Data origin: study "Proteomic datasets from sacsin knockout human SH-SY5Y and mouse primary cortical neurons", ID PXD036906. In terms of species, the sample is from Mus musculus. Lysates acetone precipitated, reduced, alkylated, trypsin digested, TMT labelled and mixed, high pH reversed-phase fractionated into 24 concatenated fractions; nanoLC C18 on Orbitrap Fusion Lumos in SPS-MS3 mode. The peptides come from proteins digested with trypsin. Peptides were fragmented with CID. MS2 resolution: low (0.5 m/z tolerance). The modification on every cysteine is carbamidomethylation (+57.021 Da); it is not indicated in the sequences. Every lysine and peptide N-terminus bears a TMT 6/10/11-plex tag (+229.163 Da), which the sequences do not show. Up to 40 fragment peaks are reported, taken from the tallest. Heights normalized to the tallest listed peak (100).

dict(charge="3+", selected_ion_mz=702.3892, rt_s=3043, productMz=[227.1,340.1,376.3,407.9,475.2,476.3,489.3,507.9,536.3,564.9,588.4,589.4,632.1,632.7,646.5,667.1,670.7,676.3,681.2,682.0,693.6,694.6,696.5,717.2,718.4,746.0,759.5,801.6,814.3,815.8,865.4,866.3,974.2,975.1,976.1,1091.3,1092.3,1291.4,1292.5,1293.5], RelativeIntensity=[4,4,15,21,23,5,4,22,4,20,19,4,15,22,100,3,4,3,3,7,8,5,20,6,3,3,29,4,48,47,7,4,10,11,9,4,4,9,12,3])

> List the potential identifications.
#1 RGQAGWEGGYPEIVK	0.99

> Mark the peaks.
376.3: y1 | 407.9: y5++ | 475.2: y2 | 476.3: y2 isotope | 489.3: y6++ | 507.9: b7++ | 536.3: b8++ | 564.9: b9++ | 588.4: y3 | 589.4: y3 isotope | 646.5: b10++ | 681.2: b5-H2O | 696.5: prec-H2O+++ | 717.2: y4 | 718.4: y4 isotope | 759.5: b12++ | 814.3: y5 | 815.8: b13++ | 865.4: b14++ | 1091.3: y8 | 1092.3: y8 isotope | 1291.4: b10